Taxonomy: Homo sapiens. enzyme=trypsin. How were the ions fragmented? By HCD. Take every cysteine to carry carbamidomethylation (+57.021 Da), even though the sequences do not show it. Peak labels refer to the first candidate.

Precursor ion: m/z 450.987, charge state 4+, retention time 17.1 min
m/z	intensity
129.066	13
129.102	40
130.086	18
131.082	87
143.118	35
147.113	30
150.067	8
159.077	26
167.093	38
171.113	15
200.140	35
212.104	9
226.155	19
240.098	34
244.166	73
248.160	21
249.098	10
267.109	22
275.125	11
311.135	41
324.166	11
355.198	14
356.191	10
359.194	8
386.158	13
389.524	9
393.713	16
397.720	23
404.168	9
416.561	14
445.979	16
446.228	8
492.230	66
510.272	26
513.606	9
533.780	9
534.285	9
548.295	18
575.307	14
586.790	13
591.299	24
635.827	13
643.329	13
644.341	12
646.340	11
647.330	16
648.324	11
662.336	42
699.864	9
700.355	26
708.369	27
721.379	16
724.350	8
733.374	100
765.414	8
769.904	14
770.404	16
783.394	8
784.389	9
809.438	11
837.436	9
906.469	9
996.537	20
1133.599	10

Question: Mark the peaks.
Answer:
mz,ion
147.11,y1+ +K
244.17,y2+ +P
510.27,y4+ +HE
647.33,y5+ +H
324.17,y5++
784.39,y6+ +H
644.34,y10++
708.37,y11++ +Q
548.30,y13+++ +NI
159.08,b2+ +SA
646.34,b11++
129.10,y1-H2O+
130.09,y1-NH3+
226.16,y2-H2O+
355.20,y3-H2O+
635.83,y10-NH3++
699.86,y11-NH3++
643.33,b6-H2O+
131.08,a2+
386.16,internal-HHE-H2O
404.17,internal-HHE

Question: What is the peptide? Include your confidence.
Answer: SANIQFRTVHHHEPK (confidence 0.99)

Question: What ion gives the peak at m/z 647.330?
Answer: Ion y5+ is the peak at m/z 647.330: the last 5 residues (HHEPK), charge 1+.